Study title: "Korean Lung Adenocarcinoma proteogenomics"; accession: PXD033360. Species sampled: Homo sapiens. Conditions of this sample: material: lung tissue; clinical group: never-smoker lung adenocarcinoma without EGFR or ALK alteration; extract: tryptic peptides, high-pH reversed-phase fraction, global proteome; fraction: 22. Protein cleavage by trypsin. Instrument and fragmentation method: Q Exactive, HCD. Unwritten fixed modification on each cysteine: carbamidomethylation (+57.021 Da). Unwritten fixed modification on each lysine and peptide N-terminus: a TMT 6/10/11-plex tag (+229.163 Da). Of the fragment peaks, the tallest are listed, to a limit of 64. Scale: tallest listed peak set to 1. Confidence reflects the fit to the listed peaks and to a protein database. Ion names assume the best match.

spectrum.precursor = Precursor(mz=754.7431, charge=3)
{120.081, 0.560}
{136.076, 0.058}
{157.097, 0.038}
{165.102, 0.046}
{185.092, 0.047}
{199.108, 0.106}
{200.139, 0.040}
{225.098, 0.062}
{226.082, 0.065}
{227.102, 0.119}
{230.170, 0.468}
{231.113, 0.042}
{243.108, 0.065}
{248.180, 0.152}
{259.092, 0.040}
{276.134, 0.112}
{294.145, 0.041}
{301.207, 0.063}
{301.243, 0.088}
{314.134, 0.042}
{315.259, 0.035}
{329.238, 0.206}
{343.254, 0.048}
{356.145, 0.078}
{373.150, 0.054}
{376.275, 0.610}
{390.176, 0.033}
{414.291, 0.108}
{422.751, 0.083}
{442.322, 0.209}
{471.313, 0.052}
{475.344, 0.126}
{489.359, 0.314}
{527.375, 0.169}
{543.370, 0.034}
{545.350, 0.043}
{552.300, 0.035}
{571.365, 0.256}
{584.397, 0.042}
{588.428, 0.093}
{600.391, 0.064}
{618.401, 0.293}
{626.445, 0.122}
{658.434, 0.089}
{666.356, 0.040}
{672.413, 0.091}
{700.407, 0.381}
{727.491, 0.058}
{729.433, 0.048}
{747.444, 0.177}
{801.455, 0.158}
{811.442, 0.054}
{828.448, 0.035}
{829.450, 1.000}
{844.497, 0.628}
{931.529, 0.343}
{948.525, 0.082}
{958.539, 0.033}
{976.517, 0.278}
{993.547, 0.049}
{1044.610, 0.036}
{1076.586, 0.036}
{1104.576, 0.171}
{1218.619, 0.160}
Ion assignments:
376.275 y1+ +K
489.359 y2+ +L
618.401 y3+ +E
747.444 y4+ +E
844.497 y5+ +P
422.751 y5++
931.529 y6+ +S
1044.610 y7+ +I
329.238 b1+ +V
442.322 b2+ +L
571.365 b3+ +E
700.407 b4+ +E
829.450 b5+ +E
976.517 b6+ +F
1104.576 b7+ +Q
1218.619 b8+ +N
600.391 y3-H2O+
729.433 y4-H2O+
811.442 b5-H2O+
301.243 a1+
543.370 a3+
672.413 a4+
801.455 a5+
948.525 a6+
1076.586 a7+
157.097 internal SP-CO
185.092 internal SP
199.108 internal PE-CO
227.102 internal PE
243.108 internal QN
259.092 internal EE
276.134 internal FQ
314.134 internal SPE
356.145 internal PEE
390.176 internal FQN
120.081 Imm-F
230.170 intact tag
Candidate: VLEEEFQNISPEELK (0.99)
Modifications: only the fixed ones
Calculated mass: 2261.2197 Da
Cleavages seen: 14 of 14
Protein: Glia maturation factor gamma (GMFG, O60234)
Protein positions: 44-58
Taxon: Homo sapiens
Order not fixed by the main ion series: none